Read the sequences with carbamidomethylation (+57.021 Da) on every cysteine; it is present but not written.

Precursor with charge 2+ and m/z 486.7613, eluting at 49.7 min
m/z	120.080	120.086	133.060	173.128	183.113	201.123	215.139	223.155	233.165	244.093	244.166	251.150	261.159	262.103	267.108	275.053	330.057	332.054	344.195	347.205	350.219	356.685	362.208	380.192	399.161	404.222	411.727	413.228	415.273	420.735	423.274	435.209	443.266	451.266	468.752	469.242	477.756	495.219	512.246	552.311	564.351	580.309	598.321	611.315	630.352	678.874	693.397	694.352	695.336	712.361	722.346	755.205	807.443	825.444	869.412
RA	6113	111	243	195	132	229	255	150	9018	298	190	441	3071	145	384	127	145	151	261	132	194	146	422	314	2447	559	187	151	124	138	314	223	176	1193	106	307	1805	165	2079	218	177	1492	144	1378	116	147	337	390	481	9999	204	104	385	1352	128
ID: FLTVLHEN - 0.99
Modified residues: none | Matched intensity: 89% | Cleavages seen: 7 of 7
Matched peaks:
ion	m/z
y1	133.060
y2	262.103
y3	399.161
y4	512.246
y5	611.315
y6	712.361
y6++	356.685
y7	825.444
y7++	413.228
b2	261.159
b3	362.208
b7++	420.735
y2-H2O	244.093
y4-NH3	495.219
y6-H2O	694.352
y6-NH3	695.336
y7-H2O++	404.222
b3-H2O	344.195
b4-H2O	443.266
b6-H2O++	347.205
b7-H2O++	411.727
a2	233.165
precursor-H2O++	477.756
TV-CO internal	173.128
TV-H2O internal	183.113
TV internal	201.123
LT internal	215.139
LH-CO internal	223.155
LH internal	251.150
HE internal	267.108
VLH internal	350.219
LHE internal	380.192
TVLH internal	451.266
immonium F	120.080

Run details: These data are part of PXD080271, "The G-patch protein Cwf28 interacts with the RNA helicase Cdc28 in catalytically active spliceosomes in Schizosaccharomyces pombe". The specimen is from Schizosaccharomyces pombe. The study asks which proteins associate with the essential fission yeast G-patch protein Cwf28, to place it within the spliceosome. Native Cwf28-containing complexes were isolated by tandem affinity purification from a TAP-tagged strain and identified by LC-MS/MS. Two biological replicates were each measured in technical duplicate, with no control pulldown. The sample: strain: h- cwf28-TAP::KanMX4; genotype: Cwf28 C-terminally TAP-tagged; material: tandem affinity purification eluate from cells; treatment: bait: Cwf28-TAP; medium: YE + 5S, 32 °C; extract: tandem affinity purification, tryptic digest. Protease for the digest: trypsin. Instrument = LTQ Orbitrap Elite; fragmentation = HCD.